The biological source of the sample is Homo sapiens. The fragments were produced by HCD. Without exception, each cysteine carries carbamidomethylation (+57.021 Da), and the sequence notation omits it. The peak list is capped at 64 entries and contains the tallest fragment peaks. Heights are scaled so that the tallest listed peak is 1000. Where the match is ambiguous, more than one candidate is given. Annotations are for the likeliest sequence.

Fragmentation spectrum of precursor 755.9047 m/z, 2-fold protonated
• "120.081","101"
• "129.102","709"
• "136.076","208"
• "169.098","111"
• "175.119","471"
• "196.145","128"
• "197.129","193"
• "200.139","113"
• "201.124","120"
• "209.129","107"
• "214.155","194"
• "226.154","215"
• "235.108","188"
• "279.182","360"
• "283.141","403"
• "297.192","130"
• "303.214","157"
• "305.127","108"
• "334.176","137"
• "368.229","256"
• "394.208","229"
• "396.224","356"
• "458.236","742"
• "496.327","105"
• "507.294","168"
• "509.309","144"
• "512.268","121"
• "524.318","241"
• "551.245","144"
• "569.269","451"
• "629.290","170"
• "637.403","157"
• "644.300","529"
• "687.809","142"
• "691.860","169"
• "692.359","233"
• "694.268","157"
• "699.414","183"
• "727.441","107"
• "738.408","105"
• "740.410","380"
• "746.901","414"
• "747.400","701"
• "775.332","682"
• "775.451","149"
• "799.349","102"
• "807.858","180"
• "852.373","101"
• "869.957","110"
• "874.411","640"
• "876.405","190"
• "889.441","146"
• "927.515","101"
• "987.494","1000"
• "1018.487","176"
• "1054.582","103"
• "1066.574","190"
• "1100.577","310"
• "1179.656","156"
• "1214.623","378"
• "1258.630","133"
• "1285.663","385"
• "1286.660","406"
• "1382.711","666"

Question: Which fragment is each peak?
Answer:
mz,ion
175.119,y1+ +R
458.236,y4+ +GPE
644.300,y6+ +GE
874.411,y8+ +VM
987.494,y9+ +L
1100.577,y10+ +I
1214.623,y11+ +N
1285.663,y12+ +A
1382.711,y13+ +P
691.860,y13++
226.154,b2+ +KP
297.192,b3+ +A
524.318,b5+ +NI
637.403,b6+ +L
569.269,y5-H2O+
209.129,b2-NH3+
279.182,b3-H2O+
394.208,b4-NH3+
507.294,b5-NH3+
496.327,a5+
746.901,precursor-H2O++
747.400,precursor-NH3++
169.098,internal-PA
283.141,internal-PAN
396.224,internal-PANI
509.309,internal-PANIL
692.359,y13++ M+1
1286.660,y12+ M+1

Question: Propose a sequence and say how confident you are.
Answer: KPANILVMGEGPER
Assignment confidence: 0.99

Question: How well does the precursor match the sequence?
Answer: Calculation gives m/z 755.9060, hence an error of -1.7 ppm.

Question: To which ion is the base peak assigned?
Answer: m/z 987.494 is identified as y9+, representing the last 9 residues (LVMGEGPER), charge 1+.

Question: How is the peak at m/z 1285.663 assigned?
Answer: Peak m/z 1285.663 -> y12+: the last 12 residues (ANILVMGEGPER), charge 1+.

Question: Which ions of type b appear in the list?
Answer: b2, b3, b5 and b6.